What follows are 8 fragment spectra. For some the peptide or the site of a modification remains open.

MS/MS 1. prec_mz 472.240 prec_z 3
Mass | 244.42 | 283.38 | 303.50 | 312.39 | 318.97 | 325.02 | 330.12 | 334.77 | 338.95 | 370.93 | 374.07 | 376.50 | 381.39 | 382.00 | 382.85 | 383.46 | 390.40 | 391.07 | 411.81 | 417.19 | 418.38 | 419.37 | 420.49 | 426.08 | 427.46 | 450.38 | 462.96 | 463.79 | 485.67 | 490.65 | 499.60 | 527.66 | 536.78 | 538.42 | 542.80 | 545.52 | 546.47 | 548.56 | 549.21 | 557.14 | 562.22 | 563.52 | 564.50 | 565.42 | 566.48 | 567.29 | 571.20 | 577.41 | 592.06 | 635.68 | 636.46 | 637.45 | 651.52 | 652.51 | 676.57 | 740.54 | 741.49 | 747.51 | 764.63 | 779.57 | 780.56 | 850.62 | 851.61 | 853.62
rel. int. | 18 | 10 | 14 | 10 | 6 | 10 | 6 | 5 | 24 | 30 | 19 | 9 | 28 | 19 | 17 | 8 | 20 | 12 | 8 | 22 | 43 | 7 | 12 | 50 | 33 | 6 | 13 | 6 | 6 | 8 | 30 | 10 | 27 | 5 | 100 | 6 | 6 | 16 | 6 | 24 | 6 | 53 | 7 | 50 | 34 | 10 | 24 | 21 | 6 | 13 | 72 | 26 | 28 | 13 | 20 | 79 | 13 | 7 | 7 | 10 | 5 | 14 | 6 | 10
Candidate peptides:
* TIHDAIQAFDGAR | highly likely
Modified residues: none; Bonds covered: 6 of 12; Neutral mass: 1413.698 Da; Order taken from the database: T1-A5, G11-R13
Labelled peaks: 636.46 -> y6 | 426.08 -> b8(2+) | 565.42 -> y5 | 418.38 -> y4 | 499.60 -> b9(2+) | 651.52 -> b6 | 381.39 -> b7-H2O(2+) | 637.45 -> y6 iso1 | 557.14 -> b10(2+) | 390.40 -> b7(2+) | 850.62 -> b8 | 303.50 -> y3 | 652.51 -> b6 iso1 | 779.57 -> b7 | 283.38 -> y5(2+) | 764.63 -> y7 | 419.37 -> y4 iso1 | 747.51 -> y7-NH3 | 851.61 -> b8 iso1 | 318.97 -> y6(2+) | 538.42 -> b5 | 780.56 -> b7 iso1

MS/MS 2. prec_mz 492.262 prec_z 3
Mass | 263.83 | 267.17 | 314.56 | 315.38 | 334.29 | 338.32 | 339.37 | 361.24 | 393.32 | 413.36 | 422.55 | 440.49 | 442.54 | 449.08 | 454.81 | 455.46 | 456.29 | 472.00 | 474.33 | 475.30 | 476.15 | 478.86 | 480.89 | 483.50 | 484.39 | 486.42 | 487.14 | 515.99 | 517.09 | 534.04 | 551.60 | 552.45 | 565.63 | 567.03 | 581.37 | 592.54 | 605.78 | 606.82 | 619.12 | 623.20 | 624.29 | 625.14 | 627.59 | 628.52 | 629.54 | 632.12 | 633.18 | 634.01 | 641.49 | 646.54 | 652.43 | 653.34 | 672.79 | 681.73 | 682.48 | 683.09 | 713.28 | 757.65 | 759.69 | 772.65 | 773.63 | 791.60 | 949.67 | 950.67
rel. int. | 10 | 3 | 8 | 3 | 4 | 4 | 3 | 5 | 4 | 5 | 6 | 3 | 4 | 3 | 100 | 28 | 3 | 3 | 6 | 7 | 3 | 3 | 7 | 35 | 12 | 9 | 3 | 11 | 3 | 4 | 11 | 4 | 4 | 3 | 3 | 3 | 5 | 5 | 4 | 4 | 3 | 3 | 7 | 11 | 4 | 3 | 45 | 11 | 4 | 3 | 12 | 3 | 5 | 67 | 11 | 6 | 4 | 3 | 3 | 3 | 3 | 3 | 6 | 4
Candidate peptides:
* IPYAFLEDIHTR | almost certain
Modified residues: none; Bonds covered: 6 of 11; Neutral mass: 1473.764 Da; Order taken from the database: F5-D8, H10-R12
Labelled peaks: 454.81 -> y11(3+) | 681.73 -> y11(2+) | 633.18 -> y10(2+) | 515.99 -> y8(2+) | 551.60 -> y9(2+) | 263.83 -> y4(2+) | 486.42 -> prec-H2O(3+) | 413.36 -> y3

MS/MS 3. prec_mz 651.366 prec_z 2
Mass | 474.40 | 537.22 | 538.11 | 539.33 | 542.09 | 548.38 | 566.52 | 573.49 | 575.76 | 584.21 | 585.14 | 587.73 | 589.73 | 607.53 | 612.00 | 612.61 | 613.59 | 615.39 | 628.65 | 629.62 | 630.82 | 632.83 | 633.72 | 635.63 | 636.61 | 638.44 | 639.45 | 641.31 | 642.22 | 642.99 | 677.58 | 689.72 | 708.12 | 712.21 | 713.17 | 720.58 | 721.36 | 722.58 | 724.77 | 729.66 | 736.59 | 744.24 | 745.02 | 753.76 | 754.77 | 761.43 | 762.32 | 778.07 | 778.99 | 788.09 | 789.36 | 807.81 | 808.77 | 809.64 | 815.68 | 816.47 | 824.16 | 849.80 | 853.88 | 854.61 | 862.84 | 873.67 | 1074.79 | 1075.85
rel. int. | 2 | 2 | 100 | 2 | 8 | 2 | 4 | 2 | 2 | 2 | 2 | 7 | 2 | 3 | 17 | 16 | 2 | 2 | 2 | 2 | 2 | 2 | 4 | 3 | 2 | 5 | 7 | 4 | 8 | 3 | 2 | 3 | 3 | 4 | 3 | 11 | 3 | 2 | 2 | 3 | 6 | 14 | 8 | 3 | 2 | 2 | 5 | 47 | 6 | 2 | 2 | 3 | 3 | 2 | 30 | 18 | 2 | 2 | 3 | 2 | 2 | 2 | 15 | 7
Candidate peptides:
* GAVPQLYVDLAR | highly likely
Modified residues: none; Bonds covered: 3 of 11; Neutral mass: 1300.717 Da; Order taken from the database: G1-V3, P4-L6, V8-R12
Labelled peaks: 538.11 -> y9(2+) | 1074.79 -> y9 | 642.22 -> prec-H2O(2+) | 1075.85 -> y9 iso1 | 736.59 -> y6 | 566.52 -> b6 | 729.66 -> b7 | 573.49 -> y5 | 548.38 -> b6-H2O

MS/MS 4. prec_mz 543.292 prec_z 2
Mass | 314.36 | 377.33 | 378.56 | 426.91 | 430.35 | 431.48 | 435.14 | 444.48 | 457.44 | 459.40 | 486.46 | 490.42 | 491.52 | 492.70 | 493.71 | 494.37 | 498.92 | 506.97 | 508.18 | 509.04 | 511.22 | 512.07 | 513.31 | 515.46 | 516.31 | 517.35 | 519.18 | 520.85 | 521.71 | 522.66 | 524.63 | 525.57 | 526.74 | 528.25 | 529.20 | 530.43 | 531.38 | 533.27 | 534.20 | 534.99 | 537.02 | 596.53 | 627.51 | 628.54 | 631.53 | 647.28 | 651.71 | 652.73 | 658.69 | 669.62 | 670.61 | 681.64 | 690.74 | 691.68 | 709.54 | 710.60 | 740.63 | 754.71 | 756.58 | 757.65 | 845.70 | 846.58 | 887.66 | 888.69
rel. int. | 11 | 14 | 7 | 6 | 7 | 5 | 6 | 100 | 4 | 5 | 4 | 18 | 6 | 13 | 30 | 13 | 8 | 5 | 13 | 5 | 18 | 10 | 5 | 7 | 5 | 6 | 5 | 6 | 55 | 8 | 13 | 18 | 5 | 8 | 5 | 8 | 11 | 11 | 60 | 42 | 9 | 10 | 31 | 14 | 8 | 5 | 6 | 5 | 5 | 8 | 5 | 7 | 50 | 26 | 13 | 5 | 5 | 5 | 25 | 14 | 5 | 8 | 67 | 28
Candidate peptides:
* VVMEHITTR | almost certain
Modified residues: none; Bonds covered: 5 of 8; Neutral mass: 1084.569 Da; Order taken from the database: T7-R9
Labelled peaks: 444.48 -> y7(2+) | 887.66 -> y7 | 534.20 -> prec-H2O(2+) | 627.51 -> y5 | 888.69 -> y7 iso1 | 756.58 -> y6 | 490.42 -> y4 | 757.65 -> y6 iso1 | 377.33 -> y3 | 628.54 -> y5 iso1 | 709.54 -> b6 | 314.36 -> y5(2+) | 596.53 -> b5 | 491.52 -> y4 iso1 | 459.40 -> b4 | 710.60 -> b6 iso1

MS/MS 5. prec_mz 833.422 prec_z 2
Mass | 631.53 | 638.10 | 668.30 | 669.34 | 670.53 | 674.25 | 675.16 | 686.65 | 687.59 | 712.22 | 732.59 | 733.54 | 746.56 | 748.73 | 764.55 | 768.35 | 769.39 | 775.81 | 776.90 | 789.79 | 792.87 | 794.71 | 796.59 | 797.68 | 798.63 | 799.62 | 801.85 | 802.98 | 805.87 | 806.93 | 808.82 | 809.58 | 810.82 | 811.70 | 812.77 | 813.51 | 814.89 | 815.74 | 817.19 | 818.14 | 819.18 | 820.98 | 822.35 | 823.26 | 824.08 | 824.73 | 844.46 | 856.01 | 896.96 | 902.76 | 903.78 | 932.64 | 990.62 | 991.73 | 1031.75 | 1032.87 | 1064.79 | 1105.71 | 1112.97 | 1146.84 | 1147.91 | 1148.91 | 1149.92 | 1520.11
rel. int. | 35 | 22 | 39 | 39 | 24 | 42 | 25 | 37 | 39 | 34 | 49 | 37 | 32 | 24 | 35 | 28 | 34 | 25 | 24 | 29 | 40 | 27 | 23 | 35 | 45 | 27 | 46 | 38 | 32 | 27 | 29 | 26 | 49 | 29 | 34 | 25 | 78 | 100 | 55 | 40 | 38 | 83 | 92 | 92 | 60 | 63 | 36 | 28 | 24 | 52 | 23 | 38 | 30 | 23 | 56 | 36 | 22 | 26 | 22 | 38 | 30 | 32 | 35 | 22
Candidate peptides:
* FVSDSVEGQTEQVLK | highly likely
Modified residues: none; Bonds covered: 3 of 14; Taxon: Selaginella moellendorffii; Neutral mass: 1664.829 Da; Order taken from the database: F1-V6, G8-L14
Labelled peaks: 824.73 -> prec-H2O(2+) | 1031.75 -> y9 | 902.76 -> y8 | 1032.87 -> y9 iso1 | 764.55 -> b7 | 903.78 -> y8 iso1 | 1520.11 -> b14

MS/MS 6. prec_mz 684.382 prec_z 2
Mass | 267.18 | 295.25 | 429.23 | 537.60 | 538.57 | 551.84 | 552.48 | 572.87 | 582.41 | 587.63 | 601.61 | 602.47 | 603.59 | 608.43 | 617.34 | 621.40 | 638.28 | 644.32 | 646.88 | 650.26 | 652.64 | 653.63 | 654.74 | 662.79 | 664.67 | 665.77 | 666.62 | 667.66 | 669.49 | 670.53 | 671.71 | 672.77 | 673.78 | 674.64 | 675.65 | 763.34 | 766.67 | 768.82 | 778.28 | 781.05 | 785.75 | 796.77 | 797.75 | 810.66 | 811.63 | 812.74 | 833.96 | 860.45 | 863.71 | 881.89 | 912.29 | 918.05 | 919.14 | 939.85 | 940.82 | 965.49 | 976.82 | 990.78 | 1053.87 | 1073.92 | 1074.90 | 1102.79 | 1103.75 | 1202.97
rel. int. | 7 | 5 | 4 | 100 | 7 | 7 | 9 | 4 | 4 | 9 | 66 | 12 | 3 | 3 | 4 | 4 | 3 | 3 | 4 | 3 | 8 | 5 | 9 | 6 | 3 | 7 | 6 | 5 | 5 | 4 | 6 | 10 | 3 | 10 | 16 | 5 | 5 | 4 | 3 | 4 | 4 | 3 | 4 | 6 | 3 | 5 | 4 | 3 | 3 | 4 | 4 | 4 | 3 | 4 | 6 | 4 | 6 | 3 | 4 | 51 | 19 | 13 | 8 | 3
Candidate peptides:
* M[Oxidation]FPPILFFIAR | more likely than not
Neutral mass: 1366.749 Da
Labelled peaks: 537.60 -> y9(2+) | 1073.92 -> y9 | 1074.90 -> y9 iso1 | 675.65 -> prec-H2O(2+) | 267.18 -> a2 | 976.82 -> y8 | 295.25 -> b2 | 766.67 -> y6

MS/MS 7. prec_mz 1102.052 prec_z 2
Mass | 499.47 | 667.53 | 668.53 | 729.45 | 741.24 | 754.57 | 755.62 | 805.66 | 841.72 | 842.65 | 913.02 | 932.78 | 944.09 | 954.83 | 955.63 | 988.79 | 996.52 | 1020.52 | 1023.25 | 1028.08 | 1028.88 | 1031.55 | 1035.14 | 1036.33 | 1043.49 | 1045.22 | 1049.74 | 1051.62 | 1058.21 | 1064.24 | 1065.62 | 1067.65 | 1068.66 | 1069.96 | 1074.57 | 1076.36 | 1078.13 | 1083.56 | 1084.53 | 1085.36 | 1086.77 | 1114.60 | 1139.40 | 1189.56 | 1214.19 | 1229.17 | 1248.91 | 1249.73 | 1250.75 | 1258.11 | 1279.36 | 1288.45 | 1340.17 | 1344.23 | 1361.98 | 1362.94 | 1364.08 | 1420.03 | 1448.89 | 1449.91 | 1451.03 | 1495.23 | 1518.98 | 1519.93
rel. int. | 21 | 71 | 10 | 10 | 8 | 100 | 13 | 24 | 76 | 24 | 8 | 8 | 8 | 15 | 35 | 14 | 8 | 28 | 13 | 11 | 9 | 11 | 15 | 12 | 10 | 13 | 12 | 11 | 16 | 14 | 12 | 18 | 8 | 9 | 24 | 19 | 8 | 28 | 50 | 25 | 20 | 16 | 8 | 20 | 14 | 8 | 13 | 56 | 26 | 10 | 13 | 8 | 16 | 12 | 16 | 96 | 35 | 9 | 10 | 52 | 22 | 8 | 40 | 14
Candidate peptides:
* [Acetyl]-AEELDELLM[Oxidation]FLSSPAPNLR | almost certain
Modified residues: acetylation on the N-terminus and oxidation on M9; Bonds covered: 8 of 18; Neutral mass: 2202.089 Da; Order taken from the database: A1-E6, M9-F10, P14-A15, P16-R19
Labelled peaks: 754.57 -> y7 | 1362.94 -> b11 | 841.72 -> y8 | 667.53 -> y6 | 1249.73 -> b10 | 1449.91 -> b12 | 1518.98 -> b13-H2O | 955.63 -> b8 | 1364.08 -> b11 iso1 | 1250.75 -> b10 iso1 | 1451.03 -> b12 iso1 | 499.47 -> y4 | 1361.98 -> y12 | 954.83 -> y9 | 1519.93 -> b13-H2O iso1 | 755.62 -> y7 iso1 | 1248.91 -> y11 | 729.45 -> b6 | 668.53 -> y6 iso1

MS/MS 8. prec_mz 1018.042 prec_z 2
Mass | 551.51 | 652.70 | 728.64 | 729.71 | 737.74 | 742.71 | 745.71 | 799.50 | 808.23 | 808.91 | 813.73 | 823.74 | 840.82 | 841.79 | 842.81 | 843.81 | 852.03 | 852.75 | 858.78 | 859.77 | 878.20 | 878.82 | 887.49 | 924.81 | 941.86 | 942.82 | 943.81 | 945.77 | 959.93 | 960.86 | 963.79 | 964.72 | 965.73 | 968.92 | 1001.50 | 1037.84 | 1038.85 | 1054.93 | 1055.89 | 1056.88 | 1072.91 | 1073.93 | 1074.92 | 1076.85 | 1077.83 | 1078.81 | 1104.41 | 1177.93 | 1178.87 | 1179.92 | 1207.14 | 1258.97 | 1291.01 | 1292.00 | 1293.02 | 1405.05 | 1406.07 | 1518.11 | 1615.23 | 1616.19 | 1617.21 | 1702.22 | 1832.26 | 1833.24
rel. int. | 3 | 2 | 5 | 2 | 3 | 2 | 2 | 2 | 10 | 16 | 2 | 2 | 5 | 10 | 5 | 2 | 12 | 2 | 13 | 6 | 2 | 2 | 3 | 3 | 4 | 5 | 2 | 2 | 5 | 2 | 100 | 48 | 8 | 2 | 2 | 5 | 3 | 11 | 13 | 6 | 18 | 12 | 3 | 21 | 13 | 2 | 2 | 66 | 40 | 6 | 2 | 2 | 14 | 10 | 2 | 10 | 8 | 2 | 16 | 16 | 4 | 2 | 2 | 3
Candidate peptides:
* VYASPLNITLPESVEAFGK | almost certain
Modified residues: none; Bonds covered: 12 of 18; Taxon: Selaginella moellendorffii; Neutral mass: 2034.069 Da; Order taken from the database: Y2-A3, P11-E12, S13-V14, E15-F17, G18-K19
Labelled peaks: 963.79 -> y9 | 1177.93 -> y11 | 964.72 -> y9 iso1 | 1178.87 -> y11 iso1 | 1076.85 -> y10 | 1072.91 -> b10 | 1615.23 -> y15 | 1616.19 -> y15 iso1 | 1291.01 -> y12 | 1055.89 -> b10-NH3 | 858.78 -> b8 | 1077.83 -> y10 iso1 | 1073.93 -> b10 iso1 | 1054.93 -> b10-H2O | 808.23 -> y15(2+) | 1405.05 -> y13 | 841.79 -> b8-NH3 | 1292.00 -> y12 iso1 | 1406.07 -> y13 iso1 | 859.77 -> b8 iso1 | 1056.88 -> b10-NH3 iso1 | 942.82 -> b9-NH3 | 842.81 -> b8-NH3 iso1 | 728.64 -> b7-NH3 | 840.82 -> b8-H2O | 941.86 -> b9-H2O | 551.51 -> y5 | 737.74 -> y7 | 968.92 -> y18(2+) | 943.81 -> b9-NH3 iso1 | 745.71 -> b7 | 1518.11 -> y14 | 945.77 -> y9-H2O | 1832.26 -> b17 | 1702.22 -> y16 | 729.71 -> b7-NH3 iso1

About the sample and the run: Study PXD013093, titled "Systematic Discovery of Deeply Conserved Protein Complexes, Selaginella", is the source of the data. Material from Selaginella moellendorffii was analysed. Protease for the digest: trypsin. Spectrometer: Orbitrap Fusion Lumos. Fragments were measured at unit resolution, so match them within 0.5 m/z.